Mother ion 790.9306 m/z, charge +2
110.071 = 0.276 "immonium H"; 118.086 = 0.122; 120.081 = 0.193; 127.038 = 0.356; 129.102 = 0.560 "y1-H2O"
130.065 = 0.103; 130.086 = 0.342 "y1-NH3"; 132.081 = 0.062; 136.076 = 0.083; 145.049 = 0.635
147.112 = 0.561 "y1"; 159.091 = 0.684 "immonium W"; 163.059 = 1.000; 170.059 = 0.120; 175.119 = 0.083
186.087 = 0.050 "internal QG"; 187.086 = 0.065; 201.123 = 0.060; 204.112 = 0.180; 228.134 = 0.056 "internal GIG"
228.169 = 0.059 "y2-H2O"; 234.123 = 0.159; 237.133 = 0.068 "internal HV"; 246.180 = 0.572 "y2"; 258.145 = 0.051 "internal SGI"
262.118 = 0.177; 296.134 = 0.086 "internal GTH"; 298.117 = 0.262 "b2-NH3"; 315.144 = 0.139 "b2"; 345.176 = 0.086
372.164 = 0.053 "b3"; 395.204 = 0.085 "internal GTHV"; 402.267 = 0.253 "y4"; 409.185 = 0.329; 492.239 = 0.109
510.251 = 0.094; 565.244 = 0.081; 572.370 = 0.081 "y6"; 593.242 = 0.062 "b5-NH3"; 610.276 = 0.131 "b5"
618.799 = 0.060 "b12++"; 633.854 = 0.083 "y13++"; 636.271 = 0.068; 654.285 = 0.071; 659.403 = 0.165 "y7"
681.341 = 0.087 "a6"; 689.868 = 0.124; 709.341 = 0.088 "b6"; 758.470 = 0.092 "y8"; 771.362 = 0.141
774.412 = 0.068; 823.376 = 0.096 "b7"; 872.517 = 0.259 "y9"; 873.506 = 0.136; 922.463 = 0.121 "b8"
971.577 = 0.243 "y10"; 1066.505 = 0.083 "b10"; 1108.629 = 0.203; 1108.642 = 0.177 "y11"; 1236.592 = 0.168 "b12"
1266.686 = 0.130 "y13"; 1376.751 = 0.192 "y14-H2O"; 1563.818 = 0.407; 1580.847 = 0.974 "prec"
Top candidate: WQGTHVNVSGIGVVK, firm, 99%
Precursor mass error: -0.3 ppm
Intensity explained: 58%
Cleavages seen: 13 of 14
Measured neutral mass: 1579.847 Da
Order taken from the database: W1-Q2

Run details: Peptides were generated by digestion with trypsin. MS/MS acquired on Q Exactive. Peaks come from MaxQuant's processed lists, in which most multiply charged fragments are given as 1+.